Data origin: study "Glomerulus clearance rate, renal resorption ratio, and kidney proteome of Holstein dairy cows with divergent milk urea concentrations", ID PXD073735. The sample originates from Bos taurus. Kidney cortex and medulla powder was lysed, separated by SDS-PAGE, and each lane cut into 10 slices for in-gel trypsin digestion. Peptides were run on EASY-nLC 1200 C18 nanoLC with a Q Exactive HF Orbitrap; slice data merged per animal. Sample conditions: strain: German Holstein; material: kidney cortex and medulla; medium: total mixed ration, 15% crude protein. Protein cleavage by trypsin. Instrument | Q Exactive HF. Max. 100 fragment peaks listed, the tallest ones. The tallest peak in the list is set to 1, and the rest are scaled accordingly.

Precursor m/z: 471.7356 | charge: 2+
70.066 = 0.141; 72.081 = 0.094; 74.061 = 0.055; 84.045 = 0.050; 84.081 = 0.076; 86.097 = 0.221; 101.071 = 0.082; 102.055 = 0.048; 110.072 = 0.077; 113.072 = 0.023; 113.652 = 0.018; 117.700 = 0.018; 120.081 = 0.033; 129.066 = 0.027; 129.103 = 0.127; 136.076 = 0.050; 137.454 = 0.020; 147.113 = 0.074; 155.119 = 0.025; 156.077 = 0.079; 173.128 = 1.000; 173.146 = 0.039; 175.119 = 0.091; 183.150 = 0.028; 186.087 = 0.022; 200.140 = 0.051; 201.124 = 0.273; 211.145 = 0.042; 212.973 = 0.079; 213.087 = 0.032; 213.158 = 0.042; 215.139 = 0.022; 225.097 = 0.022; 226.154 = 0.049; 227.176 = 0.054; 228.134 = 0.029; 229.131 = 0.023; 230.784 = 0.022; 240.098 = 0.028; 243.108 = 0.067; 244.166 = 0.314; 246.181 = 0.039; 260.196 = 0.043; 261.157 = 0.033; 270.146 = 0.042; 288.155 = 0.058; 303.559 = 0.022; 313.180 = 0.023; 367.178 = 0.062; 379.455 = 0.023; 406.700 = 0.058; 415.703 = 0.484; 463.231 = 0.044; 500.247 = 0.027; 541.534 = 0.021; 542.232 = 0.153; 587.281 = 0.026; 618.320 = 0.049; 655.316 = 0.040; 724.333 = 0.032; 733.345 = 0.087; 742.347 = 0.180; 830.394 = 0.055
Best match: TVSLGNQSH
Estimated confidence: 0.99
Alternatives: none found
Monoisotopic mass: 941.4567 Da | Mass error: -0.0 ppm | Share of listed intensity explained: 48% | Bond coverage: 5 of 8 | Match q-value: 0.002 | Source protein: Acyl-CoA dehydrogenase family member 11 (ACAD11, Q0P5G8) | Termini: one end was not made by the enzyme
Ion assignments:
156.077,y1
243.108,y2
542.232,y5
655.316,y6
742.347,y7
201.124,b2
288.155,b3
225.097,y2-H2O
724.333,y7-H2O
270.146,b3-H2O
74.061,a1
173.128,a2
72.081,V immonium
84.045,Q-NH3 immonium
86.097,L/I immonium
101.071,Q immonium
110.072,H immonium